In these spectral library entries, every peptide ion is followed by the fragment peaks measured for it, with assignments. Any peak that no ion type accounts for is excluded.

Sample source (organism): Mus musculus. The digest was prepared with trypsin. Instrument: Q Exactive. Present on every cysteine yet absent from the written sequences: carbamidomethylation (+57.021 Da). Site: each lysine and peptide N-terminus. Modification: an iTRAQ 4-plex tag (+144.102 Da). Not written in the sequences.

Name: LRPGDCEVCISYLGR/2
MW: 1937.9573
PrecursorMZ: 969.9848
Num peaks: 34
112.087 22 Imm-R-NH3
133.043 19 Imm-C(cam)
136.076 36 Imm-Y
145.108 32 tag ion
158.092 30 y1-NH3
171.113 15 internal LG
175.119 100 y1
215.114 20 y2-NH3
230.199 17 a1
232.140 19 y2
258.193 21 b1
345.224 12 y3
361.153 13 internal CIS
389.148 12 internal CEV
397.268 42 b2-NH3
414.294 54 b2
486.739 27 b7^2
536.270 20 b8^2
559.180 14 internal PGDCE
616.287 28 b9^2
658.252 13 internal PGDCEV
666.370 26 b5-NH3
683.396 81 b5
707.340 18 b11-H2O^2
944.473 15 a7
961.468 12 p-NH3^2
961.976 19 p-NH3^2 isotope
967.500 22 y8
972.469 30 b7
1071.537 26 b8
1231.561 13 b9
1256.575 54 y10
1525.669 30 y13
1526.678 33 y13 isotope
Match confidence: near certain, 99%

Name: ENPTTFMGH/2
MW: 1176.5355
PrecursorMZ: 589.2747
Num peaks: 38
104.053 4 Imm-M
110.071 45 Imm-H
120.081 14 Imm-F
145.108 5 tag ion
156.077 100 y1
195.088 17 y2-H2O
212.103 2 internal NP
213.098 62 y2
221.128 2 internal TF-CO
246.157 8 a1
249.124 2 internal TF
274.151 14 b1
282.145 4 internal PTT-H2O
300.156 2 internal PTT
326.128 2 y3-H2O
344.138 16 y3
360.200 3 a2
371.168 4 b2-NH3
388.195 34 b2
447.223 3 internal PTTF
457.252 2 a3
485.248 6 b3
491.207 7 y4
558.301 3 a4
568.286 11 b4-H2O
586.295 12 b4
592.256 4 y5
659.349 4 a5
669.333 37 b5-H2O
687.344 16 b5
693.304 2 y6
790.356 6 y7
806.418 9 a6
816.401 19 b6-H2O
834.412 8 b6
904.399 2 y8
965.452 4 b7
1022.474 3 b8
Match confidence: near certain, 99%

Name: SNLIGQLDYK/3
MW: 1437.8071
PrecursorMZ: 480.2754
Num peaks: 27
101.071 3 Imm-Q
136.076 9 Imm-Y
145.108 8 tag ion
186.087 11 internal GQ
201.123 3 internal LD-CO
229.118 3 internal LD
232.140 6 b1
291.215 51 y1
299.171 2 internal IGQ
318.190 2 a2
346.184 35 b2
396.722 2 y5-H2O^2
431.273 49 a3
454.278 88 y2
459.268 100 b3
544.360 4 a4
551.295 4 y3-H2O
569.306 33 y3
572.353 24 b4
629.374 12 b5
664.379 2 y4-H2O
682.390 12 y4
729.438 3 a6
757.433 10 b6
793.423 3 y5-NH3
850.444 4 y6-NH3
867.470 4 y6
Match confidence: near certain, 99%

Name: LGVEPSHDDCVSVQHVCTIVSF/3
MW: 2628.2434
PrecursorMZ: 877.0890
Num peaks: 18
110.071 100 Imm-H
120.081 31 Imm-F
145.109 57 tag ion
166.086 25 y1
253.118 20 y2
258.192 16 b1
386.290 22 a3
414.285 21 b3
490.252 21 b8^2
543.326 53 b4
547.767 29 b9^2
627.777 37 b10^2
677.314 17 b11^2
709.401 10 b6-H2O
711.827 59 b12-H2O^2
720.833 25 b12^2
761.363 13 b13-H2O^2
834.394 14 b14^2
Match confidence: near certain, 99%

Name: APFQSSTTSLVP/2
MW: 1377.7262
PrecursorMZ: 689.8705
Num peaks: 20
101.071 9 Imm-Q
120.081 26 Imm-F
145.109 28 tag ion
215.139 19 y2
216.145 14 b1
373.188 19 internal PFQ
460.218 9 internal PFQS
460.267 32 b3
588.326 69 b4
657.347 28 b5-H2O
675.357 35 b5
744.380 36 b6-H2O
762.390 37 b6
845.425 23 b7-H2O
863.436 21 b7
946.478 19 b8-H2O
964.486 13 b8
1033.508 100 b9-H2O
1051.517 28 b9
1146.597 26 b10-H2O
Match confidence: near certain, 99%